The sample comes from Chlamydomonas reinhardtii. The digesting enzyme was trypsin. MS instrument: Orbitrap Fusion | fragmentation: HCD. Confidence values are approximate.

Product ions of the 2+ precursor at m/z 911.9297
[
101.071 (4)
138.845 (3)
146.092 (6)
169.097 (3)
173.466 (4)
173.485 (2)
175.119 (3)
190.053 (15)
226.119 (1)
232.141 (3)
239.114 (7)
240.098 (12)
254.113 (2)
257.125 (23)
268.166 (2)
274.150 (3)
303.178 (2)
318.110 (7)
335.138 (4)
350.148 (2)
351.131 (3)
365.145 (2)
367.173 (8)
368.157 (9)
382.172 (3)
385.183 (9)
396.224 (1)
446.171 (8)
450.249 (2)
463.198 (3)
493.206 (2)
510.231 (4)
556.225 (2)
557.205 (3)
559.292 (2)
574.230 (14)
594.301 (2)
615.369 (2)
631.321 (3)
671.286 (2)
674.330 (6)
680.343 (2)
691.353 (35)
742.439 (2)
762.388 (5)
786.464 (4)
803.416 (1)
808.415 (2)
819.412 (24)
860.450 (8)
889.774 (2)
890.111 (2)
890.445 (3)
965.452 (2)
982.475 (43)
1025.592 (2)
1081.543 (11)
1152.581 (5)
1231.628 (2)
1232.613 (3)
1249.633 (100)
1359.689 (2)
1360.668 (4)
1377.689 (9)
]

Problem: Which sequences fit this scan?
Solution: [Acetyl]-M[Oxidation]QQQPAVYGAPGSFAGR, high

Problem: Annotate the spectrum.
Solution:
Q immonium	101.07
internal PA	169.10
y1	175.12
b1	190.05
internal QP	226.12
y2	232.14
b2-CH4SO	254.11
internal QQ	257.13
internal PAV	268.17
y3	303.18
b2	318.11
b3-CH4SO	382.17
internal QQQ	385.18
internal QPAV	396.22
b3	446.17
y4	450.25
b4-CH4SO	510.23
b4-NH3	557.21
b4	574.23
y6	594.30
b5	671.29
y7-NH3	674.33
y14-H2O++	680.34
y7	691.35
y8	762.39
y9	819.41
y10-NH3	965.45
y10	982.48
y11	1081.54
y12	1152.58
y13-H2O	1231.63
y13-NH3	1232.61
y13	1249.63
y14-H2O	1359.69
y14-NH3	1360.67
y14	1377.69

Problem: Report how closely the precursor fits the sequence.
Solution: Calc. m/z 911.9307, error -1.1 ppm.

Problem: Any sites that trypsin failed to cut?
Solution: No missed cleavages.

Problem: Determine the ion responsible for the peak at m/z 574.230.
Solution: m/z 574.230 corresponds to b4, i.e. the first 4 residues (MQQQ), charge 1+.